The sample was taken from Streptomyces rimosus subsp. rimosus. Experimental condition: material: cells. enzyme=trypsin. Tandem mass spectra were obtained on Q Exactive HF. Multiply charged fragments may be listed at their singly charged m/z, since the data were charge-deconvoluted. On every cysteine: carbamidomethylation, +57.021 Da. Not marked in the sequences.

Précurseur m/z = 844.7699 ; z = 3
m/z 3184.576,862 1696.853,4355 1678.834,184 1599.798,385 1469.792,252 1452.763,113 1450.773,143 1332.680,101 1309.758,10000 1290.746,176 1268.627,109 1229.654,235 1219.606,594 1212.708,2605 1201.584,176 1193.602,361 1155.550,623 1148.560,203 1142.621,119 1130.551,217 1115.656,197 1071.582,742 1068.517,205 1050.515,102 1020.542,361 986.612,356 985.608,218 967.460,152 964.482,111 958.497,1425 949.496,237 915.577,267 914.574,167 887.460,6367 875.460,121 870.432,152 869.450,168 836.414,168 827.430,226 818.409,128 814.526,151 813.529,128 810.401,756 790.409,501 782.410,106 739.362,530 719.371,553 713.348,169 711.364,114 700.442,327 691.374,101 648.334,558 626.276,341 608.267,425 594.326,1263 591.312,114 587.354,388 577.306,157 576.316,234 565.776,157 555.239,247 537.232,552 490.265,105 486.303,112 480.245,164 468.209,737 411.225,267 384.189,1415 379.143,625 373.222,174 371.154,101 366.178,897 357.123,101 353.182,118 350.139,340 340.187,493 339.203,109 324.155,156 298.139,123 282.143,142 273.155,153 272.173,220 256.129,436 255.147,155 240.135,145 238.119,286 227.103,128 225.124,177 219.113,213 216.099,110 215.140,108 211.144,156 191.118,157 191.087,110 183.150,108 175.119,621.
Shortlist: {"[Acetyl]-SIPASQPLPPSADSALAPAAGTVTDR": "almost certain"}
Calculated monoisotopic mass: 2531.2867 Da
Precursor mass error: +0.4 ppm
Cleavages seen: 15 of 25
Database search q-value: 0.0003
Protein match: carbonic anhydrase (mtcA1, A0ABY3Z9C0)
Position in protein: 2-27
Measured neutral mass: 2531.288 Da
Residues the ladder does not order: S1-P3, S5-L8, P10-D13, V23-D25
Peak annotations:
- y1 +R, 175.119
- y4 +VTD, 490.265
- y5 +T, 591.312
- y6 +G, 648.334
- y7 +A, 719.371
- y8 +A, 790.409
- y9 +P, 887.460
- y10 +A, 958.497
- y11 +L, 1071.582
- y12 +A, 1142.621
- y13 +S, 1229.654
- y17, 1599.798
- y18 +P, 1696.853
- b3 +[Acetyl]-SIP, 340.187
- b4 +A, 411.225
- y9-H2O, 869.450
- y9-NH3, 870.432
- y18-H2O, 1678.834
- b2-H2O, 225.124
- b5-H2O, 480.245
- a2, 215.140
- internal PAS-H2O, 238.119
- internal APA, 240.135
- internal PAS, 256.129
- internal PPS, 282.143
- internal QPL, 339.203
- internal PPSA, 353.182
- internal PASQ, 384.189
- internal PPSAD, 468.209
- internal PPSADS, 555.239
- internal PASQPL, 594.326